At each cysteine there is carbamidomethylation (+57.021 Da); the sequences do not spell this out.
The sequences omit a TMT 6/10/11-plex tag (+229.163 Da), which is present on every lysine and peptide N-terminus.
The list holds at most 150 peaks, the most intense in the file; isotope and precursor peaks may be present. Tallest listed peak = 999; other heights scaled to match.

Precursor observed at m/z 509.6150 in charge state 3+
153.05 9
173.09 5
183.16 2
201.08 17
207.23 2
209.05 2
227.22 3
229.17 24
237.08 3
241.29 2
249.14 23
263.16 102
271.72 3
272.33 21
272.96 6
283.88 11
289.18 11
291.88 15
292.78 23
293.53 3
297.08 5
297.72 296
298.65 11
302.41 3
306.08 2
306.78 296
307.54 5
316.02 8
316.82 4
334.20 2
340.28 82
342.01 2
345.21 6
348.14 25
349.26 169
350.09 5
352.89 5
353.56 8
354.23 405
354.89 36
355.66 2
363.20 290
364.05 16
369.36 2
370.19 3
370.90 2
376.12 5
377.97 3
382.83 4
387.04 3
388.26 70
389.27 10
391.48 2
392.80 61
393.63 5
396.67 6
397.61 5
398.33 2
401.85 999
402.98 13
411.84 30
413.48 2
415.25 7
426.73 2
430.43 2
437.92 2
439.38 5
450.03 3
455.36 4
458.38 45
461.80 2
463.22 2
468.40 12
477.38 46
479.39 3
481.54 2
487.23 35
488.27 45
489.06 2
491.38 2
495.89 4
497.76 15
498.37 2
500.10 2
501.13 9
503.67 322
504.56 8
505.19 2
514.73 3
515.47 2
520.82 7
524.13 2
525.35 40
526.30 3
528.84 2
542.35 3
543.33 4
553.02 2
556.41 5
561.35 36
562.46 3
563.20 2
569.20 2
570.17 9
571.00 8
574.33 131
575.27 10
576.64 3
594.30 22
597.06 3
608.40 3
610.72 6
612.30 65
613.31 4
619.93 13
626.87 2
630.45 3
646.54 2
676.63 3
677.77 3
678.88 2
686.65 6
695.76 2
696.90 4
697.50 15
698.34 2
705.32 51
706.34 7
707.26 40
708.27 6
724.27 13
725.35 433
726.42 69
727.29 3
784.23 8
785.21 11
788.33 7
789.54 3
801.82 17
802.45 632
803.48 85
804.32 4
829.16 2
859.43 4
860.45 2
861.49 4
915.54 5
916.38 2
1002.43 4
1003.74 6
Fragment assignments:
487.23 → y4
574.33 → y5 +S
705.32 → y6 +M
802.45 → y7 +P
401.85 → y7++
458.38 → y8++ +L
525.35 → b3 +SAH
263.16 → b3++
612.30 → b4 +S
306.78 → b4++
725.35 → b5 +L
363.20 → b5++
411.84 → b6++ +P
477.38 → b7++ +M
392.80 → y7-H2O++
594.30 → b4-H2O
297.72 → b4-H2O++
354.23 → b5-H2O++
503.67 → p-H2O+++
526.30 → b3 isotope
575.27 → y5 isotope
613.31 → b4 isotope
706.34 → y6 isotope
726.42 → b5 isotope
803.48 → y7 isotope
Best hit: SAHSLPMSVVNR 0.99
Mods: only the fixed ones; Chemical formula: C62[13C]4H112N19[15N]O19S; Monoisotopic mass: 1525.8238 Da; Precursor error: -0.4 ppm; Cleavages seen: 6 of 11; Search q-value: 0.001; Measured neutral mass: 1525.823 Da; Cleavage: one end was not made by the enzyme

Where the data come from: The study covers Homo sapiens and Mus musculus. The sample: material: sorted blood reticulocytes; method: TMT multiplexed, SPS-MS3 with FAIMS; fraction: BPRP fraction 07. Protease for the digest: trypsin. Fragmentation = CID. Fragment tolerance: 0.5 m/z.